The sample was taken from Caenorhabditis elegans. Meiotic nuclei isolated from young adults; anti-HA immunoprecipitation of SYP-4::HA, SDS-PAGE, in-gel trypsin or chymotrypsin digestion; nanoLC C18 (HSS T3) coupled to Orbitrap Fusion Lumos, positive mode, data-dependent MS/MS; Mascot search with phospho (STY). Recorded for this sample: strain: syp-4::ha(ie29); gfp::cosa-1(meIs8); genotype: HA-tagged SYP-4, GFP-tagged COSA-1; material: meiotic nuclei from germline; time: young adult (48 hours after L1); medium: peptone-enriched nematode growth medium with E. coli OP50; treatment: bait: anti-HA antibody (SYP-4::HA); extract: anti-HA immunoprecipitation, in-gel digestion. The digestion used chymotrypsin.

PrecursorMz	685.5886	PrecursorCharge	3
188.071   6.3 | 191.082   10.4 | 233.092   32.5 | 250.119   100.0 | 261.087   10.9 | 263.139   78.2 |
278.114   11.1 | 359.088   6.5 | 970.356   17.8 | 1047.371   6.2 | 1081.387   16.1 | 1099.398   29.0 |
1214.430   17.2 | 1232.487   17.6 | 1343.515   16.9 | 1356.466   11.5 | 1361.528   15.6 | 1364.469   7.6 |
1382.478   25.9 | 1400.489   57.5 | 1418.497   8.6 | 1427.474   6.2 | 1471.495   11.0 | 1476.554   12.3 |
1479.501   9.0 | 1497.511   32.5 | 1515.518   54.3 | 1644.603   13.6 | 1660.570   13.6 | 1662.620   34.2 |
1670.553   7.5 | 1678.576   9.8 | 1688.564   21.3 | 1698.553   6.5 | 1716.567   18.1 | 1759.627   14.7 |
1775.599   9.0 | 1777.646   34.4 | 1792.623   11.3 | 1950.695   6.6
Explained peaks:
250.119: a2+
261.087: b2-NH3+
263.139: y2+
278.114: b2+
1047.371: y10+
1232.487: y12+
1343.515: y13-H2O+
1361.528: y13+
1476.554: y14+
1644.603: y16-H2O+
1662.620: y16+
1759.627: y17-H2O+
1775.599: b17-NH3+
1777.646: y17+
1792.623: b17+
Candidates, best first: {"NYDGEDEGKGSGNTQSDPF with a calcium ion in place of two protons (+37.947 Da); the site is not settled": "tentative, 40%"}
Precursor neutral mass: 2053.744 Da